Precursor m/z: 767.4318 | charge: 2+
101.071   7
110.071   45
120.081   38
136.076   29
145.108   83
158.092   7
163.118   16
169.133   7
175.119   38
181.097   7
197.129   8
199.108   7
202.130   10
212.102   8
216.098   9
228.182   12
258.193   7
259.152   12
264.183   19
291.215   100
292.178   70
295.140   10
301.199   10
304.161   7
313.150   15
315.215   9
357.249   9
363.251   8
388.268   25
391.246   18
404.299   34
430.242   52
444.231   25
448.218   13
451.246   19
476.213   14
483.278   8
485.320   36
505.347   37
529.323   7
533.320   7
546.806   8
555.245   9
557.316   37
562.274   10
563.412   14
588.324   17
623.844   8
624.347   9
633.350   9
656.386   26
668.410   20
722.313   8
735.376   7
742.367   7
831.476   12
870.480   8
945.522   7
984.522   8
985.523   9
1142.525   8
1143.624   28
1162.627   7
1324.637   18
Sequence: (itraq4)-FVPTNYYTLK(itraq4)
How sure: 99%
Elemental formula: C69[13C]6H112N14[15N]2O18
Explained intensity: 45%
Bonds covered: 8 of 9
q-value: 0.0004
From protein: Aminomethyltransferase, mitochondrial (Amt, Q8CFA2)
Observed mass: 1532.849 Da
Cleavage: one end was not made by the enzyme
Residues whose order the peaks leave open: P3-T4
Peak annotations:
291.215  y1
404.299  y2
505.347  y3
668.410  y4
831.476  y5
945.522  y6
1143.624  y8
292.178  b1
391.246  b2
264.183  a1
363.251  a2
295.140  internal-PTN-H2O
313.150  internal-PTN
476.213  internal-PTNY
120.081  immonium F
136.076  immonium Y
145.108  cleaved tag

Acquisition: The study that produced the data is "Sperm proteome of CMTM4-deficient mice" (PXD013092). Sample: Mus musculus. Recorded for this sample: material: sperm; itraq mix: Cmtm4 knockout and wild type. Protease: trypsin. Analysis was carried out on Q Exactive.